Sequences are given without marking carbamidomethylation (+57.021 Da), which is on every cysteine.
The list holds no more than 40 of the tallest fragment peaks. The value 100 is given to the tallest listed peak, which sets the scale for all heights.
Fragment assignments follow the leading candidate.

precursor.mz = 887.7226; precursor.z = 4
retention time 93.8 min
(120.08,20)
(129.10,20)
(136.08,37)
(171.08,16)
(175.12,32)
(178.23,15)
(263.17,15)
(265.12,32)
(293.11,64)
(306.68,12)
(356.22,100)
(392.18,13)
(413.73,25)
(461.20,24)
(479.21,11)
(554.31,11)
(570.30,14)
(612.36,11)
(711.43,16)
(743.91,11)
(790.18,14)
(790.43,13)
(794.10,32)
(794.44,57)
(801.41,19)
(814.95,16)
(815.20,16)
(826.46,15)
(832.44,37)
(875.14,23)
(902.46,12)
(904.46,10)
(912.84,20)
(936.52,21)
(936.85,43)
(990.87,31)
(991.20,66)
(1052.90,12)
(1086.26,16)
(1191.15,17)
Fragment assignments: y(1) +R at 175.12, y(4)^2 +PPR at 263.17, y(5) +S at 612.36, y(5)^2 at 306.68, y(6) +V at 711.43, y(6)^2 at 356.22, y(7) +N(deam) at 826.46, y(7)^2 at 413.73, y(22)^3 at 794.10, y(23)^3 +D at 832.44, y(24)^3 +K at 875.14, y(25)^3 +L at 912.84, y(26)^3 +A at 936.52, y(27)^3 +Y at 990.87, y(29)^3 +SV at 1052.90, b(2) +YE at 293.11, b(3) +V at 392.18, b(4) +S at 479.21, b(4)-H2O at 461.20, a(2) at 265.12, Y immonium at 136.08, y(22)^3 isotope at 794.44, y(26)^3 isotope at 936.85, y(27)^3 isotope at 991.20
Ranked matches: {"YEVSVYALKDTLTSRPAQGVVTTLEN(deam)VSPPRR": "90%"}
Formula: C156H255N43O51
Calculated monoisotopic mass: 3546.8682 Da
Intensity explained: 76%
Backbone bonds with an ion: 14 of 31
Source protein: Fibronectin (FN1, P02751)
Order not fixed by the main ion series: Y1-E2, T11-E25, P29-R31

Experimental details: The sample derives from Homo sapiens. Experimental condition: material: annulus fibrosus; treatment: ex vivo explant culture with heavy arginine and lysine in hypoxia (1% oxygen); time: 7 days; medium: arginine- and lysine-free alpha-MEM with 10% dialysed FBS, Arg6 and Lys4. Peptides were generated by digestion with trypsin. Measured on Orbitrap Fusion Lumos (HCD).